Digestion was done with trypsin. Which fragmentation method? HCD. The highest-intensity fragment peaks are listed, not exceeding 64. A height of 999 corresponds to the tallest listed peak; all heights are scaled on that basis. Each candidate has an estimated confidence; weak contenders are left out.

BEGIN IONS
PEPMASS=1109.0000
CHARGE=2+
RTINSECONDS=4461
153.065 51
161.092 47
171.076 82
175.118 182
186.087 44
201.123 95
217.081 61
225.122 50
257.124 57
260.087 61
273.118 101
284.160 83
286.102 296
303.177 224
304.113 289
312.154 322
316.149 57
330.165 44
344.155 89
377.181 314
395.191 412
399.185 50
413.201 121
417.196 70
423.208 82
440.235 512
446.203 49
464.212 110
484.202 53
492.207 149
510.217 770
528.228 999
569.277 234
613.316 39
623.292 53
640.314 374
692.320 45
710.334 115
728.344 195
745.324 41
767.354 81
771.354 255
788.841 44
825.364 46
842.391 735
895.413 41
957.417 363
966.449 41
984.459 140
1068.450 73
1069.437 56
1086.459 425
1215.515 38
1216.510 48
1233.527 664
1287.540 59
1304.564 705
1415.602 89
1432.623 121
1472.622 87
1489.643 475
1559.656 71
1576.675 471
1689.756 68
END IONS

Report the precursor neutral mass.
Using (m/z − 1.00728) × 2, the mass is 2215.985 Da.

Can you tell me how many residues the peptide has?
Length: 20 residues.

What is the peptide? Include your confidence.
[Gln->pyro-Glu]-QLSTDLSGQAFEDAMAEHQR - 0.99

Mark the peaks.
b5 528.228
b5-H2O 510.217
y7 842.391
y11 1304.564
y10 1233.527
y3 440.235
y13 1489.643
y14 1576.675
y9 1086.459
b4-H2O 395.191
y5 640.314
y8 957.417
b3 312.154
internal-STD-H2O 286.102
internal-STD 304.113
y6 771.354
y4 569.277
y2 303.177
b7 728.344
y1 175.118
b10 984.459
y12 1432.623
b4 413.201
b7-H2O 710.334
internal-SGQ 273.118
internal-LS 201.123
y12-NH3 1415.602
internal-SGQA 344.155
y13-NH3 1472.622
a3 284.160
y3-NH3 423.208
b8-H2O 767.354
y9-H2O 1068.450
b15-H2O 1559.656
internal-LSTD 417.196
y15 1689.756
internal-TD 217.081
y11-NH3 1287.540
internal-GQA 257.124
internal-DLS 316.149
y9-NH3 1069.437
b2 225.122
y10-NH3 1216.510
y7-NH3 825.364
internal-GQ 186.087
internal-TDL 330.165
y14++ 788.841
y13++ 745.324
b9-H2O 895.413
b10-H2O 966.449
y10-H2O 1215.515